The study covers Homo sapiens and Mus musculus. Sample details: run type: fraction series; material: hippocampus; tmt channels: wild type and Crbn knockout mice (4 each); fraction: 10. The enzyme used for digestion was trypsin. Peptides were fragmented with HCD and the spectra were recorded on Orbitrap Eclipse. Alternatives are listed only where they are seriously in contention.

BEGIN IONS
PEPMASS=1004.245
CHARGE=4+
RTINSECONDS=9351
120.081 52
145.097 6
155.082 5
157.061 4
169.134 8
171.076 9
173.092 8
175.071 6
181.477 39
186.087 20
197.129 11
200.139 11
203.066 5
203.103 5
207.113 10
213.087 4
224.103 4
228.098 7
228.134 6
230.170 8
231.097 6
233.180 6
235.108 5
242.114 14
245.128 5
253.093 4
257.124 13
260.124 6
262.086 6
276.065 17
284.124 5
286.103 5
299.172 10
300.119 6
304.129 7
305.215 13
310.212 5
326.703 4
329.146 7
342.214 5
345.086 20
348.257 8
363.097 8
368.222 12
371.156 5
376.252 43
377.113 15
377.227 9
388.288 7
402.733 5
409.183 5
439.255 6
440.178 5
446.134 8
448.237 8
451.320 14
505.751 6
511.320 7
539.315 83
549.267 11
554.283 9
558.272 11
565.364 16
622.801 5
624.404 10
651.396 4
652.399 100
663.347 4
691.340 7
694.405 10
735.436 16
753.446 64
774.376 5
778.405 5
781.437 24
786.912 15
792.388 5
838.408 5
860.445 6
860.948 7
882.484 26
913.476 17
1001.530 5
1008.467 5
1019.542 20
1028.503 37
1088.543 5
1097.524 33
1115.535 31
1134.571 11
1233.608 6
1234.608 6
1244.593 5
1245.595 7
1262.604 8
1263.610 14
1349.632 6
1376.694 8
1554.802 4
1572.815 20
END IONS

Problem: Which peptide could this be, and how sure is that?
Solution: [TMTpro]-AYITC[Carbamidomethyl]DSFSSATESTAANIFPVLEDHTSENK[TMTpro], 99%

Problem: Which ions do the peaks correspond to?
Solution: 451.32 -> y1; 565.36 -> y2; 694.41 -> y3; 781.44 -> y4; 882.48 -> y5; 1019.54 -> y6; 1134.57 -> y7; 1263.61 -> y8; 1376.69 -> y9; 1572.82 -> y11; 786.91 -> y11²⁺; 860.45 -> y12²⁺; 376.25 -> b1; 539.32 -> b2; 652.40 -> b3; 753.45 -> b4; 913.48 -> b5; 1028.50 -> b6; 1115.54 -> b7; 1262.60 -> b8; 1349.63 -> b9; 1001.53 -> y6-H2O; 1245.60 -> y8-H2O; 1554.80 -> y11-H2O; 778.41 -> y11-NH3²⁺; 735.44 -> b4-H2O; 1097.52 -> b7-H2O; 1244.59 -> b8-H2O; 348.26 -> a1; 511.32 -> a2; 624.40 -> a3; 1234.61 -> a8; 145.10 -> internal AT-CO; 155.08 -> internal AT-H2O; 157.06 -> internal SS-H2O; 169.13 -> internal PV-CO; 173.09 -> internal AT; 175.07 -> internal SS; 186.09 -> internal AN; 197.13 -> internal PV; 200.14 -> internal NI-CO; 203.07 -> internal DS; 203.10 -> internal TE-CO; 207.11 -> internal SF-CO; 213.09 -> internal TE-H2O; 228.13 -> internal NI; 231.10 -> internal TE; 235.11 -> internal SF; 242.11 -> internal SAT-H2O; 245.13 -> internal FP; 253.09 -> internal DH; 257.12 -> internal AAN; 260.12 -> internal SAT; 262.09 -> internal TC[Carbamidomethyl]; 276.07 -> internal C[Carbamidomethyl]D; 299.17 -> internal ANI; 310.21 -> internal PVL; 345.09 -> internal C[Carbamidomethyl]DS-H2O; 363.10 -> internal C[Carbamidomethyl]DS; 377.11 -> internal TC[Carbamidomethyl]D; 439.26 -> internal PVLE; 554.28 -> internal PVLED; 691.34 -> internal PVLEDH; 120.08 -> imm F; 305.22 -> whole tag; 860.95 -> y12²⁺+i

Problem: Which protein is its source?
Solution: Reticulon-4 (Rtn4, Q99P72, Mus musculus), residues 440 to 470.